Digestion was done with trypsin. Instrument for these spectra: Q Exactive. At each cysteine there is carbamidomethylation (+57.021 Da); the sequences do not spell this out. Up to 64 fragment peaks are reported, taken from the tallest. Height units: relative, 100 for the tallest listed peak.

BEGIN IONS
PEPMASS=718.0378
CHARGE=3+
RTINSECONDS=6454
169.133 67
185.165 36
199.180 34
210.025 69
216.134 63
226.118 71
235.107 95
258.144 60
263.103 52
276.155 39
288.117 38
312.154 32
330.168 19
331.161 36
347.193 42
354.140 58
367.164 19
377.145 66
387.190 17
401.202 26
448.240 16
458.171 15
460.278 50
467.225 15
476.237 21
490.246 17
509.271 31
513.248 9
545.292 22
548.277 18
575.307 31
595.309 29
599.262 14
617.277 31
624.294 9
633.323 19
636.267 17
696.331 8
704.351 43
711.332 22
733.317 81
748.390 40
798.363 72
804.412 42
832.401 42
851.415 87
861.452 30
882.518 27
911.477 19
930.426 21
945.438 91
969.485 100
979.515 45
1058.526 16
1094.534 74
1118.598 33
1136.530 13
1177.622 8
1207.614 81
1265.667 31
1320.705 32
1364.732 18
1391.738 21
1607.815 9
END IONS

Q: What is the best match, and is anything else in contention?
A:
1. SKDTLSEAILDKFEDLAEK 99%

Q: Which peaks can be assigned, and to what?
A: b2 216.134, y2-H2O 258.144, y2 276.155, int(SEA) 288.117, y3-NH3 330.168, b3 331.161, y3 347.193, int(LSEA) 401.202, y4 460.278, b5 545.292, y5 575.307, y10-H2O++ 595.309, y6 704.351, y14++ 804.412, b8 832.401, y7 851.415, y16++ 911.477, y8 979.515, y9 1094.534, y10 1207.614, y11 1320.705, y12 1391.738, y14 1607.815

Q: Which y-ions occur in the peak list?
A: y2, y3, y4, y5, y6, y7, y8, y9, y10, y11, y12, y14 and y16.